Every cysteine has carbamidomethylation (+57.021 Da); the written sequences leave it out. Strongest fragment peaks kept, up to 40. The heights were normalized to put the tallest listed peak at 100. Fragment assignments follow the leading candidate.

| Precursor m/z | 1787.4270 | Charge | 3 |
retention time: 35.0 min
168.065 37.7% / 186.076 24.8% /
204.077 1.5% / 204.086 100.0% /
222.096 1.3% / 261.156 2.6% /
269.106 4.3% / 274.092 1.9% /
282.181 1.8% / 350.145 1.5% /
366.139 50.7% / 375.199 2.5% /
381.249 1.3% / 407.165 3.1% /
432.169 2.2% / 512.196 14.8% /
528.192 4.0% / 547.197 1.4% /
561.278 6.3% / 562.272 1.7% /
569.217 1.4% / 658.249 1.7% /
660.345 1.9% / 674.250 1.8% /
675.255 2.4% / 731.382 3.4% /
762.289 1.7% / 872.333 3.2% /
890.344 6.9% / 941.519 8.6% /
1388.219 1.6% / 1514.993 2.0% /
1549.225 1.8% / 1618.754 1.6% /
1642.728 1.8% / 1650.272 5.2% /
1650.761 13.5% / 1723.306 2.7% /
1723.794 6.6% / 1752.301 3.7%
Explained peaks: none made
Sequences that fit: unassigned
Precursor neutral mass: 5359.259 Da

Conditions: The digest was prepared with trypsin. Fragmentation mode: HCD.